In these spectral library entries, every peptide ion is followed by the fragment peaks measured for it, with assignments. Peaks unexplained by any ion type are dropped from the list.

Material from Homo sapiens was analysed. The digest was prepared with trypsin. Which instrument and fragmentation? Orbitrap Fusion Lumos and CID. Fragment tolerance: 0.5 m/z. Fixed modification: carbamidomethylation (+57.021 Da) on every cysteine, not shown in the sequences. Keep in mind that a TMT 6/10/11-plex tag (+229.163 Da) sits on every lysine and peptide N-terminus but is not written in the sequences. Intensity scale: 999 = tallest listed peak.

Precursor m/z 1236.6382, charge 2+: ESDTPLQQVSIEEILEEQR
446.38 (85) b2, 561.31 (999) y4 or b3, 662.41 (432) b4, 663.33 (153) b4 M+1, 787.50 (199) y6, 788.58 (99) y6 M+1,
844.63 (76) a6, 872.47 (239) b6, 873.55 (101) b6 M+1, 916.64 (288) y7, 917.58 (114) y7 M+1, 1000.55 (193) b7,
1028.52 (86) y8-NH3, 1045.54 (315) y8, 1046.59 (180) y8 M+1, 1128.60 (353) b8, 1129.57 (233) b8 M+1, 1158.60 (132) y9,
1245.72 (299) y10, 1314.71 (161) b10, 1315.65 (92) b10 M+1, 1344.80 (254) y11, 1409.73 (160) b11-H2O, 1410.81 (208) b11-NH3,
1427.78 (137) b11, 1428.84 (130) b11 M+1, 1455.78 (106) y12-NH3, 1456.78 (89) y12-NH3 M+1, 1472.70 (164) y12, 1556.81 (90) b12,
1583.88 (122) y13-NH3, 1584.85 (106) y13-NH3 M+1, 1600.88 (158) y13, 1685.88 (141) b13, 1811.04 (286) y15, 1912.03 (283) y16 or b15
Estimated confidence: high, 99%